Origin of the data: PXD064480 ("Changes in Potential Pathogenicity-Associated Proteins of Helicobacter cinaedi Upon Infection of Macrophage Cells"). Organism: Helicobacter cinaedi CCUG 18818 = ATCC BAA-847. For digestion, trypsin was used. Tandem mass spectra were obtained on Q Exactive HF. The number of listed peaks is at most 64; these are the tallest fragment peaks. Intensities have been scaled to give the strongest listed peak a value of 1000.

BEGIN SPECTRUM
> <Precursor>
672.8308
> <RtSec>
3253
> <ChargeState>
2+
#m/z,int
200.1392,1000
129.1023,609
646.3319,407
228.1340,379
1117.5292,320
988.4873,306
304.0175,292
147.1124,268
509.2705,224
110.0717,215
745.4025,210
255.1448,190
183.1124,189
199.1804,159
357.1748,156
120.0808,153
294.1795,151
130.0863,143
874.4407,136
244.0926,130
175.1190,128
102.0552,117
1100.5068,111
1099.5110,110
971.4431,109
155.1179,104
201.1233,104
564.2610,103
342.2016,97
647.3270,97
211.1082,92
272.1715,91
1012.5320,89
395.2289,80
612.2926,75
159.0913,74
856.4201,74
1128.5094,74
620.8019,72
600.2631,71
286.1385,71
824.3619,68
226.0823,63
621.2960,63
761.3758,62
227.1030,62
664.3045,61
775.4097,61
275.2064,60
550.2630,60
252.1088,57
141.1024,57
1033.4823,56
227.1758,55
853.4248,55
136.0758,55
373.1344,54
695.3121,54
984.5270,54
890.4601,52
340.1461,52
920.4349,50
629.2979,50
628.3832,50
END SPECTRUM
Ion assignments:
102.06 → imm(E)
110.07 → imm(H)
120.08 → imm(F)
129.10 → y1-H2O+
130.09 → y1-NH3+
147.11 → y1+
200.14 → a2+
211.11 → b2-NH3+
226.08 → internal EN-H2O
228.13 → b2+
244.09 → internal EN
252.11 → internal HN
294.18 → y2+
340.15 → b3-NH3+
357.17 → b3+
373.13 → internal ENE
395.23 → y3+
509.27 → y4+
550.26 → y9-H2O++
600.26 → b5+
629.30 → y5-NH3+
646.33 → y5+
745.40 → y6+
856.42 → y7-H2O+
874.44 → y7+
971.44 → y8-NH3+
988.49 → y8+
1033.48 → b9-H2O+
1099.51 → y9-H2O+
1100.51 → y9-NH3+
1117.53 → y9+
Possible sequences:
* NLENEVHNTFK (99%)
Mods: none; Formula: C58H89N17O20; Theoretical neutral mass: 1343.6470 Da; Precursor mass error: +0.1 ppm; Explained intensity: 67%; Bond coverage: 9 of 10; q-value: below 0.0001; Species: Helicobacter cinaedi; Precursor neutral mass: 1343.647 Da; Order taken from the database: N1-L2